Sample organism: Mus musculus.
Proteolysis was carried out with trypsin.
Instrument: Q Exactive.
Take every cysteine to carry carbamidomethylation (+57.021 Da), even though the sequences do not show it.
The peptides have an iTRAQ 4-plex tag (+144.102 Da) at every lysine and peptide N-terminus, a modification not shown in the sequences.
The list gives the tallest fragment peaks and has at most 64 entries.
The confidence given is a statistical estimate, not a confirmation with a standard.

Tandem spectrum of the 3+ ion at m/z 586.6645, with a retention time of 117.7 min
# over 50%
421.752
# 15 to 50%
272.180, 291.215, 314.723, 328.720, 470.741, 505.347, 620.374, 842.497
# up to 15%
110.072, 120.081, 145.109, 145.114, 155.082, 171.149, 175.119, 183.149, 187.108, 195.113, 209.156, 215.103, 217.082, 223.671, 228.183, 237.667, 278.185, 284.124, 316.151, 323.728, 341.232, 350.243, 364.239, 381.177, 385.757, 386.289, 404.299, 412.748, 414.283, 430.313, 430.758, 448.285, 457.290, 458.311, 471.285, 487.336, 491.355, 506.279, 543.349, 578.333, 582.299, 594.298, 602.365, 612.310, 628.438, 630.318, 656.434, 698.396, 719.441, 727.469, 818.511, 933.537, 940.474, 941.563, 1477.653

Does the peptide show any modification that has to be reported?
Yes. Reportable: phosphorylation on S3.

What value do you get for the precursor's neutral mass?
With 1.00728 as the proton mass, (m/z − 1.00728) × 3 = 1756.972 Da.

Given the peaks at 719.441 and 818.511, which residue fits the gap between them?
The spacing of 99.070 matches valine (V), whose residue mass is 99.068.

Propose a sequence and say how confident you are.
KGS[Phospho]LADVVDTLK
Certainty: 99%

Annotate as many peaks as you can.
421.75,b6-H3PO4++
291.22,y1
505.35,y3
328.72,b4-H3PO4++
620.37,y4
842.50,b6-H3PO4
272.18,b3-H3PO4++
470.74,b6++
404.30,y2
364.24,b5-H3PO4++
719.44,y5
145.11,cleaved tag
471.29,b7-H3PO4++
215.10,internal DV
187.11,internal DV-CO
602.37,y4-H2O
818.51,y6
727.47,b5-H3PO4
656.43,b4-H3PO4
941.56,b7-H3PO4
237.67,b2++
316.15,internal VDT
933.54,y7
543.35,b3-H3PO4
578.33,b9-H3PO4++
209.16,b1++
487.34,y3-H2O
940.47,b6
217.08,internal DT
386.29,y2-H2O

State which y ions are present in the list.
y1, y2, y3, y4, y5, y6 and y7.